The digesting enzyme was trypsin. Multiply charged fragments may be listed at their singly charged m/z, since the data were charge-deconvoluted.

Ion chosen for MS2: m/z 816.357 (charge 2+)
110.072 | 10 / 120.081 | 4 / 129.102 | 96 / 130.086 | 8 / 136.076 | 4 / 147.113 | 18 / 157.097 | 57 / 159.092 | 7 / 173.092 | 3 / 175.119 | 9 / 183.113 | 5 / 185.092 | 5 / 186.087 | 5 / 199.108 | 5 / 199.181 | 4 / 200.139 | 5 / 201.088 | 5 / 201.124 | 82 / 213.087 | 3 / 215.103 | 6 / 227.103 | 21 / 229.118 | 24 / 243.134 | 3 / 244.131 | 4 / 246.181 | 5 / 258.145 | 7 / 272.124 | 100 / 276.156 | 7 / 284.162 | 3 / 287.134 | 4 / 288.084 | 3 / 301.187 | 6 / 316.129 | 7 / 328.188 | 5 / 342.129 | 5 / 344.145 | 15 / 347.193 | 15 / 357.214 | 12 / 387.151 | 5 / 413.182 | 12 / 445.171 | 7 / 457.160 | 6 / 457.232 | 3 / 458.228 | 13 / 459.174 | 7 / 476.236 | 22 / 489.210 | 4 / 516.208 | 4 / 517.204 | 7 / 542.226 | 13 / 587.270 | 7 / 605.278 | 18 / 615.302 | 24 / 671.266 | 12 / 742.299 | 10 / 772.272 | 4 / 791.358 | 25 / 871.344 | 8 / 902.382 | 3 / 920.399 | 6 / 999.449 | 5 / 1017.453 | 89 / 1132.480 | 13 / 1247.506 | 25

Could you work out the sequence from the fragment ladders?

A neutral mass of 1630.699 Da follows from the precursor at m/z 816.357 with charge 2+.

y-ion series, C-terminus onward, starting at 19.018 (water plus a proton):
y1 147.113: +128.095 = K
y2 276.156: +129.043 = E
y3 347.193: +71.037 = A
y4 476.236: +129.043 = E
y5 605.278: +129.042 = E
y6 791.358: +186.080 = W
y7 920.399: +129.041 = E
y8 1017.453: +97.054 = P
y9 1132.480: +115.027 = D
y10 1247.506: +115.026 = D
Last y ion to whole peptide (MH+): 384.20 = unidentified residues

b ions: N-terminus first, starting mass one proton (1.007):
b ion 157.097: +156.090 = a gap consistent with R, or G + V
b ion 272.124: +115.027 = D

b 272.124 plus y 1247.506 differs from the neutral mass plus two protons by 113.08 = L/I

Reading, N- to C-terminus: [gap 156.090]DLDDPEWEEAEK (unresolved stretches are given as masses). Mass does not tell L from I, so L stands for either.

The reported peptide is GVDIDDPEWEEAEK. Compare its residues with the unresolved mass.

The gap of 156.090 is GV, calculated 156.090.
Calculated mass 1630.700 Da; observed 1630.699 Da.

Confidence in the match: 99%
Fragment annotation:
- 272.124: b3
- 129.102: a2
- 1017.453: y8
- 201.124: int DI-CO
- 157.097: b2
- 791.358: y6
- 1247.506: y10
- 229.118: int DI
- 476.236: y4
- 227.103: int PE
- 605.278: y5
- 147.113: y1
- 347.193: y3
- 344.145: int DID
- 542.226: int PEWE
- 458.228: y4-H2O
- 1132.480: y9
- 413.182: int PEW
- 671.266: int PEWEE
- 130.086: y1-NH3
- 276.156: y2
- 445.171: int EWE
- 258.145: y2-H2O
- 587.270: y5-H2O
- 159.092: immonium W
- 316.129: int EW
- 459.174: int DIDD
- 920.399: y7
- 457.160: int DDPE
- 215.103: int VD
- 342.129: int DPE
- 185.092: int DP-CO
- 201.088: int EA
- 328.188: int VDI
- 999.449: y8-H2O
- 199.108: int PE-CO
- 244.131: a3
- 516.208: int WEEA
- 173.092: int EA-CO
- 213.087: int DP
- 902.382: y7-H2O